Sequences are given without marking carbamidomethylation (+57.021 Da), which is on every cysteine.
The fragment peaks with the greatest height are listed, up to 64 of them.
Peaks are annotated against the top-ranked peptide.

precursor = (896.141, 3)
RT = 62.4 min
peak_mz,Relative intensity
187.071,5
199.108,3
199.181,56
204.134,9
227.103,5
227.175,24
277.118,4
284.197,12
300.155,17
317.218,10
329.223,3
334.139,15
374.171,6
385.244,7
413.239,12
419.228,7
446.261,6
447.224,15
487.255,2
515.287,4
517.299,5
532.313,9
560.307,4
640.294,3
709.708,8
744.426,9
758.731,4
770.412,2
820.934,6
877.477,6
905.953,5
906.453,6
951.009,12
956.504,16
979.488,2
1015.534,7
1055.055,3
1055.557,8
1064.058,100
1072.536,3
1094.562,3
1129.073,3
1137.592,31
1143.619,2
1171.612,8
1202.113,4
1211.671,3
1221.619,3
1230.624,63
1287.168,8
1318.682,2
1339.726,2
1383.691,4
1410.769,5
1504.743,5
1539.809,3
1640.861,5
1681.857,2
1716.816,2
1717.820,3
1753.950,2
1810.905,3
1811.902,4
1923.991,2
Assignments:
* 204.13 = y2 +GK
* 317.22 = y3 +L
* 446.26 = y4 +E
* 517.30 = y5 +A
* 744.43 = y7 +NL
* 956.50 = y9 +PD
* 1211.67 = y11 +RV
* 1339.73 = y12 +Q
* 1410.77 = y13 +A
* 1539.81 = y14 +E
* 770.41 = y14²⁺
* 1640.86 = y15 +T
* 820.93 = y15²⁺
* 1753.95 = y16 +L
* 877.48 = y16²⁺
* 951.01 = y17²⁺ +F
* 1015.53 = y18²⁺ +E
* 1064.06 = y19²⁺ +P
* 1137.59 = y20²⁺ +F
* 1202.11 = y21²⁺ +E
* 1230.62 = y22²⁺ +G
* 1287.17 = y23²⁺ +L
* 227.18 = b2 +IL
* 284.20 = b3 +G
* 413.24 = b4 +E
* 560.31 = b5 +F
* 1055.06 = y19-H2O²⁺
* 1129.07 = y20-NH3²⁺
* 1221.62 = y22-H2O²⁺
* 199.18 = a2
* 385.24 = a4
* 532.31 = a5
* 187.07 = internal-GE
* 199.11 = internal-PE-CO
* 227.10 = internal-PE
* 277.12 = internal-EF
* 300.16 = internal-LGE
* 334.14 = internal-GEF
* 374.17 = internal-EFP
* 447.22 = internal-LGEF
* 487.26 = internal-PEFL
* 640.29 = internal-PDNLAE
* 1055.56 = y19-H2O²⁺ M+1
Peptide candidates:
- ILGEFPEFLTEAQRVPDNLAELGK	0.99
Elemental formula: C122H192N30O38
Share of listed intensity explained: 87%
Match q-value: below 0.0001
Organism: Cupriavidus necator
Observed mass: 2685.401 Da
Order taken from the database: R14-V15, P16-D17, N18-L19, G23-K24

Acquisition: Biological source: Cupriavidus necator H16. Sample details: strain: H16 (DSM 428); genome: GCA_000009285.2; material: whole cells; setting: chemostat steady state; medium: minimal medium, ammonium limitation (fructose carbon source); dilution rate: 0.25 per hour. Protease for the digest: trypsin. Mass spectrometer Q Exactive HF, fragmentation HCD.